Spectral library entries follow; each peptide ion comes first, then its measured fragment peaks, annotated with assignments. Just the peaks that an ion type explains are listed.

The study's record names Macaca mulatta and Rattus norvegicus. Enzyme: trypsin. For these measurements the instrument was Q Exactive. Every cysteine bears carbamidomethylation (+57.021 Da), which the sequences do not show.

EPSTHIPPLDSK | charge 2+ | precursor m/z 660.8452
102.055:11 [a1]
110.071:15 [imm(H)]
129.102:55 [y1-H2O]
130.086:13 [y1-NH3]
147.112:24 [y1]
185.091:3 [PS internal]
199.107:13 [a2]
209.091:6 [b2-H2O]
216.133:6 [y2-H2O]
227.101:6 [b2]
234.144:38 [y2]
251.149:3 [HI internal]
349.170:9 [y3]
423.223:15 [PPLD internal]
534.229:47 [b5-H2O]
552.238:3 [b5]
637.326:3 [a6]
638.347:10 [y6-H2O]
647.313:34 [b6-H2O]
651.835:15 [precursor-H2O(2+)]
656.359:100 [y6]
665.321:7 [b6]
769.442:9 [y7]
906.502:3 [y8]
1069.526:3 [b10-H2O]
Estimated probability: 99%

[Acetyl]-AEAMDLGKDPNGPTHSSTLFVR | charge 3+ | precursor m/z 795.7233
175.118:32 [y1]
186.124:10 [GK internal]
243.097:88 [b2]
314.134:100 [b3]
318.111:16 [AMD internal]
414.235:16 [DLGK internal]
445.175:23 [b4]
447.155:15 [EAMD internal]
473.759:13 [y8(2+)]
560.201:11 [b5]
601.320:13 [y11(2+)]
635.384:9 [y5]
698.357:18 [y13-NH3(2+)]
706.865:80 [y13(2+)]
722.418:17 [y6]
764.375:21 [y14(2+)]
809.450:48 [y7]
828.425:11 [y15(2+)]
856.937:34 [y16(2+)]
913.478:15 [y17(2+)]
946.507:24 [y8]
962.474:10 [y18-NH3(2+)]
971.000:17 [y18(2+)]
971.500:28 [y18(2+) iso1]
973.425:37 [b9]
1036.515:12 [y19(2+)]
1047.552:11 [y9]
1144.605:12 [y10]
1201.636:20 [y11]
1412.725:45 [y13]
1527.746:9 [y14]
Estimated probability: 99%

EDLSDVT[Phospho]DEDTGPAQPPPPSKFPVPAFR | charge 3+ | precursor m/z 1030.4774
217.079:4 [a2]
226.117:5 [QP internal]
227.064:7 [b2-H2O]
245.074:17 [b2]
297.152:10 [PAQ internal]
316.148:6 [DLS internal]
340.147:12 [b3-H2O]
354.173:7 [GPAQ internal]
358.157:7 [b3]
427.178:7 [b4-H2O]
490.273:14 [y4]
542.206:9 [b5-H2O]
560.213:8 [b5]
573.319:4 [y10(2+)]
604.343:4 [PPPPSK internal]
621.847:36 [y11(2+)]
641.265:4 [b6-H2O]
659.282:5 [b6]
670.373:29 [y12(2+)]
686.390:17 [y6]
718.899:100 [y13(2+)]
774.419:6 [y14-NH3(2+)]
833.459:10 [y7]
857.345:5 [b8-H3PO4]
866.978:8 [y16(2+)]
946.010:7 [y18(2+)]
986.392:5 [b9-H3PO4]
1003.516:4 [y19(2+)]
1004.016:6 [y19(2+) iso1]
1125.552:4 [y21(2+)]
1126.057:7 [y21(2+) iso1]
1145.636:12 [y10]
1167.076:12 [y22-H3PO4(2+)]
1242.694:27 [y11]
1259.482:4 [b12-H3PO4]
1317.633:4 [y25-H3PO4(2+)]
1339.740:28 [y12]
1436.793:74 [y13]
Estimated probability: 99%